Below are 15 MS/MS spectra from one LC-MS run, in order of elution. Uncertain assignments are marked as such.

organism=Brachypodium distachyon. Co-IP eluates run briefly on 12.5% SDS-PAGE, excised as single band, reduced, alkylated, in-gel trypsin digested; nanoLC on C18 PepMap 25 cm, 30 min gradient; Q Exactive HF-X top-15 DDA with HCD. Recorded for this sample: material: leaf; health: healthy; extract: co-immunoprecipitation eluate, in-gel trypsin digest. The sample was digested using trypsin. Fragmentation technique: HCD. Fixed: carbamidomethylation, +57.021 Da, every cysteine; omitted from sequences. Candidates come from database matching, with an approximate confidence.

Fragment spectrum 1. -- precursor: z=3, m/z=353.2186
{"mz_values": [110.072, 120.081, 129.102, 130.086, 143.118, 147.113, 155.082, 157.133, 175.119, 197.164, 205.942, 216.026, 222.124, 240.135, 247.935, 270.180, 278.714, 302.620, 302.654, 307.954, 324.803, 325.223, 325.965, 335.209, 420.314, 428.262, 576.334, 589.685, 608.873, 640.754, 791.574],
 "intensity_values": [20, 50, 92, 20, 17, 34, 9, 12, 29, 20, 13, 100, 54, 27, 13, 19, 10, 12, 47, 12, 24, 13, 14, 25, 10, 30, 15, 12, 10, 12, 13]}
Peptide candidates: no reliable match

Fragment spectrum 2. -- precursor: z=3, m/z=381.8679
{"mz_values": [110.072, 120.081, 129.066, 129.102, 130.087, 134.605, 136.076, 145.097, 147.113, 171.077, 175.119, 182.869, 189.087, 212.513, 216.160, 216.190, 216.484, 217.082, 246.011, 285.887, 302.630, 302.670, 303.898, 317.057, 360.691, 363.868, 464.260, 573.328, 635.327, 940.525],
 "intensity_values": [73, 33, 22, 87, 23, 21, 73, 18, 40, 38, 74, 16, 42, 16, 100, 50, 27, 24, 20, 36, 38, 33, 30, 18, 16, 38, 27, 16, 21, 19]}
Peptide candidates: no peptide assigned

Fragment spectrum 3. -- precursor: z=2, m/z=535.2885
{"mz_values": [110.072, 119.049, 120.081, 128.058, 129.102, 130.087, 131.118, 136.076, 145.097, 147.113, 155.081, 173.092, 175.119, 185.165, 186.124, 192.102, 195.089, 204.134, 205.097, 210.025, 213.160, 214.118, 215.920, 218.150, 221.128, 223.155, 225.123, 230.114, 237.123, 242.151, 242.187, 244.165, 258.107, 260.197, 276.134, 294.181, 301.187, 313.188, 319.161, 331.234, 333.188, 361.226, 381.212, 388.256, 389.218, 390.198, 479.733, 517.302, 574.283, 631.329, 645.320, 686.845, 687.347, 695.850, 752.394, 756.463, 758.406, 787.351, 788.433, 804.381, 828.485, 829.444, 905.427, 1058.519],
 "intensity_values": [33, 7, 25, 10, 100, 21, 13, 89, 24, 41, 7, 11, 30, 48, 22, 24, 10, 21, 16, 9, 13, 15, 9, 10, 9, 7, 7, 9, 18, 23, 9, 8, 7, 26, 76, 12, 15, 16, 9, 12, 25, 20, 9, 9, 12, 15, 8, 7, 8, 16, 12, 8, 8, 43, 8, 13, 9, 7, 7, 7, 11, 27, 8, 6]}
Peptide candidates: no peptide assigned

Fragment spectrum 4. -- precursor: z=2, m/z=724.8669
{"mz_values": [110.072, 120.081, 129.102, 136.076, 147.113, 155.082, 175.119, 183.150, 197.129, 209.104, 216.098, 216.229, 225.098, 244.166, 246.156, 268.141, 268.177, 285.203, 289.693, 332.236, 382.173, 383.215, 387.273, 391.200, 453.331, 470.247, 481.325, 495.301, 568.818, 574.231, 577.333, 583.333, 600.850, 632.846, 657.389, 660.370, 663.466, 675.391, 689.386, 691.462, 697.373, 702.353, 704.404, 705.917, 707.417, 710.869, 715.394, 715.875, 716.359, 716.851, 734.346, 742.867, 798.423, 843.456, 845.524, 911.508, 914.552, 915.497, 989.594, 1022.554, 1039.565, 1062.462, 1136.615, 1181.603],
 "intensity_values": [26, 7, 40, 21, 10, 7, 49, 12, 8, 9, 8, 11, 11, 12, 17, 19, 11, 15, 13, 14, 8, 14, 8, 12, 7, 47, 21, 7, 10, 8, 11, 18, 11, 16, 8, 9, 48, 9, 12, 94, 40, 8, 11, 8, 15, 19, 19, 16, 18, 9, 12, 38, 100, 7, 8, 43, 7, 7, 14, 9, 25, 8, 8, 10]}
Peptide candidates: unidentified
Seems to contain ions of: KRPVPIPGSGM(+15.99)QLTNISHAR, 3+, precursor 725.74. Ions: y1 175.119; y2 246.156; b2 285.203; y3 383.215; y4 470.247; b4 481.325; y5 583.333; b6 691.462; y6 697.373; y7 798.423; y8 911.508; b10 989.594; y9 1039.565

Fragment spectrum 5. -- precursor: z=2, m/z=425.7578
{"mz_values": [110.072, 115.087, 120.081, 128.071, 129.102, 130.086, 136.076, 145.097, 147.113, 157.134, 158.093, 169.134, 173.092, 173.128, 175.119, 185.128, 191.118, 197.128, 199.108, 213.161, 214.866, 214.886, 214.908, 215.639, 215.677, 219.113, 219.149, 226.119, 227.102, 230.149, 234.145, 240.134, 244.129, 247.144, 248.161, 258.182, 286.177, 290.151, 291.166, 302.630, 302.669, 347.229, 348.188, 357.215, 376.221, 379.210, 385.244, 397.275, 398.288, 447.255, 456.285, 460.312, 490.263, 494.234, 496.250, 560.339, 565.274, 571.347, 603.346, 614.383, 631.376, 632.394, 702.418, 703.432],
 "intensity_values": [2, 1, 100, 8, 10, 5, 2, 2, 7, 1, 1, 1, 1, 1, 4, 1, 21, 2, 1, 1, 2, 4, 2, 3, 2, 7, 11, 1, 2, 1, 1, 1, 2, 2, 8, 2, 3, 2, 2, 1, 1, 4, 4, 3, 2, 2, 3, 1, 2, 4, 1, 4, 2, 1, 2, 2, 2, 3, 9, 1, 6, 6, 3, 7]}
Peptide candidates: {"FKDLVTK": "80%", "other": "20%"}
Identified fragments: immonium F 120.081; y1-H2O 129.102; y1-NH3 130.086; y1 147.113; int. LV 213.161; y2-H2O 230.149; b4-NH3++ 244.129; y2 248.161; y3 347.229; int. KDL 357.215; int. KDLV 456.285; y4 460.312; b5 603.346; y6 703.432

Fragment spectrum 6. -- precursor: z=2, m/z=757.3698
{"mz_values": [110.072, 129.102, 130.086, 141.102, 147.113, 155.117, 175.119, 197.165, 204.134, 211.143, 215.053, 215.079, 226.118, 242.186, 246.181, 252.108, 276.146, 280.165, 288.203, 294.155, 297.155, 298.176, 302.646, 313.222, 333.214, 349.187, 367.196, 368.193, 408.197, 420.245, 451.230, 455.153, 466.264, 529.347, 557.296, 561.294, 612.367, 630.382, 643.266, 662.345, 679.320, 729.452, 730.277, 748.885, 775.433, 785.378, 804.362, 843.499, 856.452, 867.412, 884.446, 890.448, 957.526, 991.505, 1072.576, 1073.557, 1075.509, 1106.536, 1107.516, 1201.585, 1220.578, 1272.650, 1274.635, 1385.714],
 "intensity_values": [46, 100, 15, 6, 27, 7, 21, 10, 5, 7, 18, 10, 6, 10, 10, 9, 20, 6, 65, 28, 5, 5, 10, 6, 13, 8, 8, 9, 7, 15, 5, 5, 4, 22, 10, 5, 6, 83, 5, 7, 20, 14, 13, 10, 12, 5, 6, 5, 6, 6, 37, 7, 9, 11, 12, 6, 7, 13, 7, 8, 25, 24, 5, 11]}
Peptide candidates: {"GVHNDTDLTASDLR": "99%"}
Identified fragments: immonium H 110.072; a2 129.102; y1 175.119; int. HN 252.108; b3-H2O 276.146; y2 288.203; b3 294.155; b4 408.197; y5 561.294; y6 662.345; y12++ 679.320; y7 775.433; y8 890.448; y9 991.505; y10 1106.536; y11 1220.578

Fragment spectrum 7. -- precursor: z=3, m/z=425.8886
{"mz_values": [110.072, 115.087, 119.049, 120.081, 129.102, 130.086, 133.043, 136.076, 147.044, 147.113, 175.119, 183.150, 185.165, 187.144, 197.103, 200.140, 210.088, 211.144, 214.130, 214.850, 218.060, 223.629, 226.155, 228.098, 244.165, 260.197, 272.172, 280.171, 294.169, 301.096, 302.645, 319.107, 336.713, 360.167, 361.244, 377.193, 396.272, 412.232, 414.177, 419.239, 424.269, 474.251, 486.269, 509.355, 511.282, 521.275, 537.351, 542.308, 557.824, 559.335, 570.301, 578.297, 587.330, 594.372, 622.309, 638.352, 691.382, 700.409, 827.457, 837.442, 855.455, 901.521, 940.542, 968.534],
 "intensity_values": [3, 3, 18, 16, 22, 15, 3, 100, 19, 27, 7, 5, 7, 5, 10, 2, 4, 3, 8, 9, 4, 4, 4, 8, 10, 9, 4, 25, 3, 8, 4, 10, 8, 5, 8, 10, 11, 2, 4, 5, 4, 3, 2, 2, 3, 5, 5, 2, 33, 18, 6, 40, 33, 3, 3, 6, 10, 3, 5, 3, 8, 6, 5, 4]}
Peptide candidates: {"RMSVIIGCPDK": "40%", "other": "60%"}
Identified fragments: y1-H2O 129.102; y1-NH3 130.086; immonium C(cam) 133.043; y1 147.113; b5++ 294.169; b4 474.251; a5 559.335; b5-NH3 570.301; b5 587.330; b6 700.409

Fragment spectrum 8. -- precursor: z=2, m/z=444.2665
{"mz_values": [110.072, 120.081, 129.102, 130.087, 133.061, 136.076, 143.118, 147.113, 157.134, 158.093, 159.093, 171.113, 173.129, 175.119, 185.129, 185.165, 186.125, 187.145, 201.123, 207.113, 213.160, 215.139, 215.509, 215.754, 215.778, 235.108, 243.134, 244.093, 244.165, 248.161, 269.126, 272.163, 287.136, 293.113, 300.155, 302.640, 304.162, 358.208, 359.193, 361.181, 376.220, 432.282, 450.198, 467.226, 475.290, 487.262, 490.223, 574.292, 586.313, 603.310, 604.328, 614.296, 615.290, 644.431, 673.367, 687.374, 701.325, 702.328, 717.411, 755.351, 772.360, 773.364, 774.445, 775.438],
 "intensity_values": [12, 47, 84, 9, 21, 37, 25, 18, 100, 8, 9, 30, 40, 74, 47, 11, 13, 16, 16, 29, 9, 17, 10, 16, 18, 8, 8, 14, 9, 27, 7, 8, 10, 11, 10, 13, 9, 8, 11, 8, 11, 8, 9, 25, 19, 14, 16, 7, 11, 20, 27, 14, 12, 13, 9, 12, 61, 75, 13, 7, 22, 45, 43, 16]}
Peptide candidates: {"LGLEVQTK": "99%"}
Identified fragments: y1-H2O 129.102; y1-NH3 130.087; a2 143.118; y1 147.113; b2 171.113; y2 248.161; y3-H2O 358.208; y3-NH3 359.193; y3 376.220; y4 475.290; y5-H2O 586.313; y5 604.328; y6 717.411; y7 774.445

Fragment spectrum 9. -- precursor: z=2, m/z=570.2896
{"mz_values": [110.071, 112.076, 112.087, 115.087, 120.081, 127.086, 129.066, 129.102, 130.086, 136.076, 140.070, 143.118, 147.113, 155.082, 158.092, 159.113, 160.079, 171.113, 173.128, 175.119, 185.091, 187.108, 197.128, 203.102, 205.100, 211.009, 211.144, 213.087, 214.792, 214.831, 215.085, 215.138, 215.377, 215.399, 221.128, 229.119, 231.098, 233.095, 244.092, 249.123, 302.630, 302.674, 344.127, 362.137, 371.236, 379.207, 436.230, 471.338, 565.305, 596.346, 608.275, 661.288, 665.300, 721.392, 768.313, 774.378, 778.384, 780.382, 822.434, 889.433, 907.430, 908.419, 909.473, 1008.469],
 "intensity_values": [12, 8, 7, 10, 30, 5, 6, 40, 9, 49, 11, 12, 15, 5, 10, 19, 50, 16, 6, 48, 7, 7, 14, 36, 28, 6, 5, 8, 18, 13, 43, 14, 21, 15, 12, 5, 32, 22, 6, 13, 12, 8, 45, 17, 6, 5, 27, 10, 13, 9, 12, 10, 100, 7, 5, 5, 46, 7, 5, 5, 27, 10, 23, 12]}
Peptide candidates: {"TESTGVSVGFR": "90%"}
Identified fragments: immonium R-NH3 112.087; immonium F 120.081; y1-NH3 158.092; y1 175.119; a2 203.102; b2-H2O 213.087; b2 231.098; y3 379.207; y5 565.305; y7 721.392; y8 822.434; y9 909.473

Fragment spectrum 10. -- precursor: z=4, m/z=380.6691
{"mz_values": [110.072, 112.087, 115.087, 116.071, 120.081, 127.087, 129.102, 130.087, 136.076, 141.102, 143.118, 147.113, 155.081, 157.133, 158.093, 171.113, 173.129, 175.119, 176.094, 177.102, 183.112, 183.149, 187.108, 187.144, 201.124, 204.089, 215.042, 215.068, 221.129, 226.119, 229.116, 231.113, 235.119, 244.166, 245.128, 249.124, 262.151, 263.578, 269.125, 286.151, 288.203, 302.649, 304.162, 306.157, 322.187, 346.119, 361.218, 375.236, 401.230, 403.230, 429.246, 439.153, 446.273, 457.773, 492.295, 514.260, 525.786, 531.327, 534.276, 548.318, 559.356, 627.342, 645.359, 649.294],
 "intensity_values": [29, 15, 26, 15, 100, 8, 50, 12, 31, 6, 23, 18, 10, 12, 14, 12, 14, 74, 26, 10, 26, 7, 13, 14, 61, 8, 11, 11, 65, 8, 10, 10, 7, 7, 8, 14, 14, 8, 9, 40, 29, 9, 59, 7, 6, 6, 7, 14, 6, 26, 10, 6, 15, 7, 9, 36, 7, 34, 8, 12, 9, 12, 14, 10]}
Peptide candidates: unknown

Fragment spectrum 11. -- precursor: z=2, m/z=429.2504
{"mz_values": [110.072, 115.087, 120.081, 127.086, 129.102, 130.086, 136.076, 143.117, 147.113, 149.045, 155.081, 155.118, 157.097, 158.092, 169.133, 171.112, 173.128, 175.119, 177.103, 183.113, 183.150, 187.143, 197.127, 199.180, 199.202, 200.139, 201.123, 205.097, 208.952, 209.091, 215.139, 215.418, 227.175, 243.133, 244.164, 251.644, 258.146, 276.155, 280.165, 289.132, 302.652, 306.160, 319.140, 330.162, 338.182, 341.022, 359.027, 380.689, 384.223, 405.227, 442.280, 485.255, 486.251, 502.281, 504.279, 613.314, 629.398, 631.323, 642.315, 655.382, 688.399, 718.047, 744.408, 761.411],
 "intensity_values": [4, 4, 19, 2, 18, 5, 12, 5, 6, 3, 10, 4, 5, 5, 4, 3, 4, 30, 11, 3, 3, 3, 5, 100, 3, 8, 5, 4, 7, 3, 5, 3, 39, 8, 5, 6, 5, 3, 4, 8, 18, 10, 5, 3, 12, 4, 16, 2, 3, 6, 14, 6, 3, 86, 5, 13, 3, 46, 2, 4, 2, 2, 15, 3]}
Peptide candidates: {"LLEPVMR": "98%"}
Identified fragments: y1-NH3 158.092; int. PV-CO 169.133; y1 175.119; int. PV 197.127; a2 199.180; b2 227.175; y4-NH3++ 243.133; y4++ 251.644; y2-NH3 289.132; y2 306.160; y3 405.227; y4-NH3 485.255; y4 502.281; y5-H2O 613.314; y5 631.323; y6 744.408

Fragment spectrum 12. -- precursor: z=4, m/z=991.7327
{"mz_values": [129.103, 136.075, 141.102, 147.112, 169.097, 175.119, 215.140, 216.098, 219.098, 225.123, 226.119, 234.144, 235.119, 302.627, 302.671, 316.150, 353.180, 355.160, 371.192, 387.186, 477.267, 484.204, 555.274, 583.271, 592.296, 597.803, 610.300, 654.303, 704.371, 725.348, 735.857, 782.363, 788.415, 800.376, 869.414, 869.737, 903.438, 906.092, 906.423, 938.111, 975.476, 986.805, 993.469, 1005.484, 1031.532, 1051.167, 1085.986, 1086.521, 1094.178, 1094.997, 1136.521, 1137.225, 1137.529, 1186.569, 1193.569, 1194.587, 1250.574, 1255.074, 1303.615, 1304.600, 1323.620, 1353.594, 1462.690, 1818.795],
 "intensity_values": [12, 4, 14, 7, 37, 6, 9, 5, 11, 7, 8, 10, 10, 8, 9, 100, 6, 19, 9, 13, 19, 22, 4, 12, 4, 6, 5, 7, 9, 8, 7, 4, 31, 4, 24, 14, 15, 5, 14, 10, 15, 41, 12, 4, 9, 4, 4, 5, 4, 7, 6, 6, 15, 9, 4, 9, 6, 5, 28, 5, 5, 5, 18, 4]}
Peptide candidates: {"LMEVHGDYGKEDVGVKLDRPAEGDEAIPGAEEVAAPAE": "60%", "other": "40%"}
Identified fragments: immonium Y 136.075; y2 219.098; int. PGA 226.119; y3 316.150; int. PAEG 355.160; int. DVGV 371.192; y4 387.186; int. PGAEE 484.204; int. PGAEEV 583.271; b5-H2O 592.296; b5 610.300; b7 782.363; b27+++ 975.476; b18++ 993.469; b32+++ 1136.521; b27++ 1462.690

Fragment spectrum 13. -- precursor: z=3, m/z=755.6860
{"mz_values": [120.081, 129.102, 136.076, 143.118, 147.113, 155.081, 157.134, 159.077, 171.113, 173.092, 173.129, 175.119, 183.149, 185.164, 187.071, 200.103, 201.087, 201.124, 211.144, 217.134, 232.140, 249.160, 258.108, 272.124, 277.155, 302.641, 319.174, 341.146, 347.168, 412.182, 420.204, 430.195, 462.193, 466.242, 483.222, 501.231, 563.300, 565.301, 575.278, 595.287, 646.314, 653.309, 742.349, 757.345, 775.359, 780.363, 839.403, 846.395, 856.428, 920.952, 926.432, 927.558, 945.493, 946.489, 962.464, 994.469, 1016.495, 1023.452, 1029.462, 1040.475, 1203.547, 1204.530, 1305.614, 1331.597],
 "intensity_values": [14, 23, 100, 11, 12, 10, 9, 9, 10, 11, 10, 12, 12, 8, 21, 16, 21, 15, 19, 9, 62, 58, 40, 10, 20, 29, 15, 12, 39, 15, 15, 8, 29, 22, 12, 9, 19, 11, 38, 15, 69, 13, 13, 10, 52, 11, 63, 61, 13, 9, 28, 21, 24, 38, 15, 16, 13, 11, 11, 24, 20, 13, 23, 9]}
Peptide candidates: unknown
Seems to contain ions of: LYM(+15.99)EARPLEEGLAEAIDDGR, 3+, precursor 755.37. Ions: y1 175.119; y2 232.140; b2 277.155; y3 347.168; y4 462.193; y5 575.278; y6 646.314; y7 775.359; y8 846.395; y10 1016.495; b11 1305.614

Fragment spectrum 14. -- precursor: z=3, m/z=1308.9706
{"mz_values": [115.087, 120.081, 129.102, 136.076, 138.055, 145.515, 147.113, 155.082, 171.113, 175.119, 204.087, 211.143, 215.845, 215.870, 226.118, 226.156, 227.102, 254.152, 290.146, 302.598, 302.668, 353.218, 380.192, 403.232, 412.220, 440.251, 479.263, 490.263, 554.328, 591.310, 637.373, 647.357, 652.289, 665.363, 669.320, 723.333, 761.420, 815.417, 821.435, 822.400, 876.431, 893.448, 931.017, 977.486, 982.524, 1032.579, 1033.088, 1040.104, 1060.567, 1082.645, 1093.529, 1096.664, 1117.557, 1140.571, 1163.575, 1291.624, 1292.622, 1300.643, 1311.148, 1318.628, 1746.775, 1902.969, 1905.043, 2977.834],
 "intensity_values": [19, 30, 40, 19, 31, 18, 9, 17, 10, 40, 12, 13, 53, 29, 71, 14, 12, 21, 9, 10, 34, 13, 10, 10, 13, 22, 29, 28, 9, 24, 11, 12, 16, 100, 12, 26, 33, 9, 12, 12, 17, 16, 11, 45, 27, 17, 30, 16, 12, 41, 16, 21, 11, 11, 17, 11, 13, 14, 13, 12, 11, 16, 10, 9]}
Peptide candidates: unidentified

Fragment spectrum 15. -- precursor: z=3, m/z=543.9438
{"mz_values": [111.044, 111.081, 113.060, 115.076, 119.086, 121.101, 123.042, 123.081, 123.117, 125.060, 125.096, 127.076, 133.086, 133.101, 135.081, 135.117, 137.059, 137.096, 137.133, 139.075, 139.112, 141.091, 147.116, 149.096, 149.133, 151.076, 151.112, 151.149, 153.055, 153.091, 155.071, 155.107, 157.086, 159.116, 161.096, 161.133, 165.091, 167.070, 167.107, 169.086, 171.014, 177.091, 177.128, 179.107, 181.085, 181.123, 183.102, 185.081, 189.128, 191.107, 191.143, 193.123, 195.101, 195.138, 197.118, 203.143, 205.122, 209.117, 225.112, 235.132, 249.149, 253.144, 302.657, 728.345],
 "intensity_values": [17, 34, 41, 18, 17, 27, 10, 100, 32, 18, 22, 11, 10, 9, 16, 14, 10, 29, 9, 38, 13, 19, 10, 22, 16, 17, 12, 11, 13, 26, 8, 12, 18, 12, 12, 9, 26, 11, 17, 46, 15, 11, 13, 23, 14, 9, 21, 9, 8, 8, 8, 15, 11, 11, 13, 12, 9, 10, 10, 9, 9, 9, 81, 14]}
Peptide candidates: unknown